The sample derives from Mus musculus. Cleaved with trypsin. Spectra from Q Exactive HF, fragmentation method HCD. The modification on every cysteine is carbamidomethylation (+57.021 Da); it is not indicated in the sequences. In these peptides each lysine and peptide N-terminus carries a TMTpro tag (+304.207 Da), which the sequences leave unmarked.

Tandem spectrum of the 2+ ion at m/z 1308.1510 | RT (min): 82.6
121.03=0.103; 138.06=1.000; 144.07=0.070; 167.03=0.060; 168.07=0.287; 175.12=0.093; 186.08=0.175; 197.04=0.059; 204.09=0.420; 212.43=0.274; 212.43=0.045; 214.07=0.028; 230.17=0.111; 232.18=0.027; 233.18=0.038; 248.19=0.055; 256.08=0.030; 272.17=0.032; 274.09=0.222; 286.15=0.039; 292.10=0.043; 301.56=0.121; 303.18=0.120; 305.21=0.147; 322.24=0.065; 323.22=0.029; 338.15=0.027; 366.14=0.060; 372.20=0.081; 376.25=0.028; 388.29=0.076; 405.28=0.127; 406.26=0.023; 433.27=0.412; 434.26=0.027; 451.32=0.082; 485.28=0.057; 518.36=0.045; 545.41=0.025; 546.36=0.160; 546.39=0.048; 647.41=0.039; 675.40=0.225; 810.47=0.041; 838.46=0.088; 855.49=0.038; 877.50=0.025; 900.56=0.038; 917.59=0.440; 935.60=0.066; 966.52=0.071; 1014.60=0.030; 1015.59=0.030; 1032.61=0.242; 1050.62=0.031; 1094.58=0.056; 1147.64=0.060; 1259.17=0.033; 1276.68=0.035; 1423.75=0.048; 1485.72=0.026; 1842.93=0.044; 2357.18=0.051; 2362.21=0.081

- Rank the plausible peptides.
  QLEYQQFEDDKLS(+79.97)QR
Certainty: 0.99

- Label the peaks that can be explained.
  175.12 is y(1) | 303.18 is y(2) | 433.27 is b(1) | 546.36 is b(2) | 675.40 is b(3) | 838.46 is b(4) | 966.52 is b(5) | 1094.58 is b(6) | 1485.72 is b(9) | 286.15 is y(2)-NH3 | 372.20 is y(3)-H3PO4 | 485.28 is y(4)-H3PO4 | 917.59 is y(5)-H3PO4 | 1032.61 is y(6)-H3PO4 | 1147.64 is y(7)-H3PO4 | 1276.68 is y(8)-H3PO4 | 1423.75 is y(9)-H3PO4 | 1842.93 is y(12)-H3PO4 | 405.28 is a(1) | 518.36 is a(2) | 647.41 is a(3) | 810.47 is a(4) | 1259.17 is precursor-H3PO4 2+ | 305.21 is intact tag

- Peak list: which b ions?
  b1, b2, b3, b4, b5, b6 and b9.